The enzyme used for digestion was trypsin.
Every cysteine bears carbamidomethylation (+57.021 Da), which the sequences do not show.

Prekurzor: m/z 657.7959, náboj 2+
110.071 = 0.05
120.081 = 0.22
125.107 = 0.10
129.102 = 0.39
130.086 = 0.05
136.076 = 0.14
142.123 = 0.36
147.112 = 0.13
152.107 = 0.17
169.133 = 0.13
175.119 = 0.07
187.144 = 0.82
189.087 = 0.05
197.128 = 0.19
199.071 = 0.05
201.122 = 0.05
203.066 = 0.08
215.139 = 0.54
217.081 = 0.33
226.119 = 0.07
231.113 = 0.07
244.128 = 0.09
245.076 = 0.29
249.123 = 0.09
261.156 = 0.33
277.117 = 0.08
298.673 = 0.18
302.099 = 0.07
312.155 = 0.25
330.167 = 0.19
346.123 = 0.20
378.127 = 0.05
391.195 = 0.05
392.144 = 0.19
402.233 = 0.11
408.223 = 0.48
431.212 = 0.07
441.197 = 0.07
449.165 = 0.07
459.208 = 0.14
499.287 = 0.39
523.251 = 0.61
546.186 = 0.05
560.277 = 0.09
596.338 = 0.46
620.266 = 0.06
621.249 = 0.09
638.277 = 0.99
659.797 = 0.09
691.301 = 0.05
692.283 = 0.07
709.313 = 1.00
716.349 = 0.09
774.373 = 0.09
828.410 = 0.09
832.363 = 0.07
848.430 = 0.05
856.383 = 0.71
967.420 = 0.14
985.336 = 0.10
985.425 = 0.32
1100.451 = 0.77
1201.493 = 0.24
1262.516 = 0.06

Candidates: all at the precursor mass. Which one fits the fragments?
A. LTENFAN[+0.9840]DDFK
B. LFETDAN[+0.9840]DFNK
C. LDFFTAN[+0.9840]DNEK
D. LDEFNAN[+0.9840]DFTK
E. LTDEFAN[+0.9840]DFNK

Best fit: E
Matched b and y ions per candidate: 4 for A, 7 for B, 4 for C, 2 for D and 13 for E.

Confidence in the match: 99%
Assignments:
709.313,y6
638.277,y5
187.144,a2
1100.451,y9
856.383,y7
523.251,y4
215.139,b2
408.223,y3
129.102,y1-H2O
217.081,int TD
261.156,y2
985.425,y8
245.076,int DE
312.155,b3-H2O
1201.493,y10
120.081,immonium F
346.123,int TDE
330.167,b3
392.144,int DEF
197.128,b2-H2O
967.420,y8-H2O
459.208,b4
147.112,y1
621.249,y5-NH3
249.123,int EF-CO
244.128,y2-NH3
277.117,int EF
441.197,b4-H2O
449.165,int FAN[+0.9840]D
302.099,int AN[+0.9840]D
692.283,y6-NH3
431.212,a4
620.266,y5-H2O
189.087,int TD-CO
130.086,y1-NH3
199.071,int TD-H2O
378.127,int N[+0.9840]DF
391.195,y3-NH3
691.301,y6-H2O